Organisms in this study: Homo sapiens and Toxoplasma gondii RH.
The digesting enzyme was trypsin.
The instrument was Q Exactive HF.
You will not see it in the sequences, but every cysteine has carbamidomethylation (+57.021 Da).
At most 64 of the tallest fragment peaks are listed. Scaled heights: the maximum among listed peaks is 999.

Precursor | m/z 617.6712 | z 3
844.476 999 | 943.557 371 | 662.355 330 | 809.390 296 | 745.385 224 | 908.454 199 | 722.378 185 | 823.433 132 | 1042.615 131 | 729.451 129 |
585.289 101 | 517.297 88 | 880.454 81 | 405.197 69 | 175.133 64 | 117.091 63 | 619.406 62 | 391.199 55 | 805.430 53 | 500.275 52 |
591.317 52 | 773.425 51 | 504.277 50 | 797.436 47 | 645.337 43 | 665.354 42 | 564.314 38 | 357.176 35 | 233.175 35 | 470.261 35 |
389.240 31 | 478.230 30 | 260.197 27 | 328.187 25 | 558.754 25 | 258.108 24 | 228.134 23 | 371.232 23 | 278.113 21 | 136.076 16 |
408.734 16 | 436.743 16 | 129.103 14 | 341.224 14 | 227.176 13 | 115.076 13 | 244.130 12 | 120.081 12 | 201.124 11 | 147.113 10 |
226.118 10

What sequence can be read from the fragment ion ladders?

For the precursor at m/z 617.6712 in charge state 3+, the neutral mass is 1849.992 Da.

y series read C-terminus first; origin at water plus a proton (19.018):
y1 147.113: +128.095 = K
y2 260.197: +113.084 = L/I
y3 389.240: +129.043 = E
y4 517.297: +128.057 = Q
y6 729.451: +212.154 = possibly L/I + V
y7 844.476: +115.025 = D
y9 1042.615: +198.139 = maybe V + V
From the final y ion to the full peptide (MH+): 808.38 = an unread stretch

b series | from N-terminus | start H+ (1.007):
b2 244.130: +243.123 = possibly D + K, or R + S
b4 478.230: +234.100 = possibly A + Y, or F + S, or H + P
b5 591.317: +113.087 = L/I
b6 662.355: +71.038 = A
b7 809.390: +147.035 = M(+15.99)
b8 908.454: +99.064 = V

Joining the ladders at b 908.454 and y 844.476: 99.08 = V

These steps get as far as [243.123 Da][234.100 Da]LAM[Oxidation]VVD[212.154 Da]QELK, leaving the gaps open. Any L could be I.

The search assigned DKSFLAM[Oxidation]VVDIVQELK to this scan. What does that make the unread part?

243.123 Da is DK, whose residues add up to 243.122.
234.100 Da is SF, whose residues add up to 234.100.
212.154 Da is IV, whose residues add up to 212.152.
Total: 1849.986 Da calculated, 1849.992 Da from the precursor.

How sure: firm, 99%
Fragment assignments:
ion	m/z
y1	147.113
y2	260.197
y3	389.240
y4	517.297
y6	729.451
y7	844.476
y9	1042.615
b2	244.130
b4	478.230
b5	591.317
b6	662.355
b7	809.390
b7++	405.197
b8	908.454
y1-H2O	129.103
y3-H2O	371.232
y4-NH3	500.275
b2-H2O	226.118
b7-CH4SO	745.385
a8	880.454
int VQ	228.134
int QE	258.108
int VDI	328.187
int VQE	357.176
int IVQE	470.261
imm F	120.081
Likely interfering peptide: GGYLILLDALTGTELFR, 3+, precursor 618.01. Ions: b3 278.113, b4 391.199, y4 564.314, y7 823.433